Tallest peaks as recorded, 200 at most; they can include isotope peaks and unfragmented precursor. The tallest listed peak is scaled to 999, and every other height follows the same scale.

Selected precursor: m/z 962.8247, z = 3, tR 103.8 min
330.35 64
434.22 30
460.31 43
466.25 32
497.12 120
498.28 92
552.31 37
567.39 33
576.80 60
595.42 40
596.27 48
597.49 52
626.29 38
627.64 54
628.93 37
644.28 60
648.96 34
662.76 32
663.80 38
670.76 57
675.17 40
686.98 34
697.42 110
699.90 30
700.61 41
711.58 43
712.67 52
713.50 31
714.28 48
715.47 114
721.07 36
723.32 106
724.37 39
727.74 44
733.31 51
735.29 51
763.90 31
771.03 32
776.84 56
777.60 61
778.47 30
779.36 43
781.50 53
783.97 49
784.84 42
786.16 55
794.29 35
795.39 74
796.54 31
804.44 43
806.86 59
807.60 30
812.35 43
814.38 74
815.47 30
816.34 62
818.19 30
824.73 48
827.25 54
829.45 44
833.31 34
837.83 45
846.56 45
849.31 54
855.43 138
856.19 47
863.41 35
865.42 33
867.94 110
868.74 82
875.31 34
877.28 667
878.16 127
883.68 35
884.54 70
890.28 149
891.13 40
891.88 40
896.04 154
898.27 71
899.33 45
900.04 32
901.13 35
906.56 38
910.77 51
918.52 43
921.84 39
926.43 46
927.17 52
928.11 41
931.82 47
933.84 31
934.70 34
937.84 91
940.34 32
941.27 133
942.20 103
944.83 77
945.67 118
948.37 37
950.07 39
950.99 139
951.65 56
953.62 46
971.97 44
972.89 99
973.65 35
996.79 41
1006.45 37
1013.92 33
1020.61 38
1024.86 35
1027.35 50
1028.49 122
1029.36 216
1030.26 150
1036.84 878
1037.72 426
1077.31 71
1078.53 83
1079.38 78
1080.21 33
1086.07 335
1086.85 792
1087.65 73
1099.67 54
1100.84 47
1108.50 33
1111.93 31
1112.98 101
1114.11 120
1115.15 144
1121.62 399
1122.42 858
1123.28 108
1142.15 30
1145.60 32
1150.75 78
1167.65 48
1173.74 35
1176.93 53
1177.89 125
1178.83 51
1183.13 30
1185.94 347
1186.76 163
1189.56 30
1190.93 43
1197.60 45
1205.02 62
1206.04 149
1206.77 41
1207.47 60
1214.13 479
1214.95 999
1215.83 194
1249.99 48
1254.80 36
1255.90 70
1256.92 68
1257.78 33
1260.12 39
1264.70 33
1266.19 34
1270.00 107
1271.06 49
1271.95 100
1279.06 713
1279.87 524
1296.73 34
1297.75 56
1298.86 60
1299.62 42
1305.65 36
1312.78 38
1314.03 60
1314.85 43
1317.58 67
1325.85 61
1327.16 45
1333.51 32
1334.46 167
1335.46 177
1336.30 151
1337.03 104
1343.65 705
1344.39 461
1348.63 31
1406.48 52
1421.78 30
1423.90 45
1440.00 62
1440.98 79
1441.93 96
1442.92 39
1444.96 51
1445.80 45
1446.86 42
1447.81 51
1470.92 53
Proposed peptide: no peptide assigned

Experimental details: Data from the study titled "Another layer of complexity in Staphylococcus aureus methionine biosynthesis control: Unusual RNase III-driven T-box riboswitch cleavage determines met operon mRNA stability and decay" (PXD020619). Material from Staphylococcus aureus subsp. aureus str. Newman was analysed. Sample details: strain: Newman; material: cells; medium: chemically defined medium without methionine; treatment: methionine addition after methionine deprivation; dose: 10 mM methionine; time: 60 min after methionine addition; method: Orbitrap Elite, label-free. Enzyme used for proteolysis: trypsin. Precursor fragmentation: CID. The fragment scans are low resolution (about ±0.5 m/z).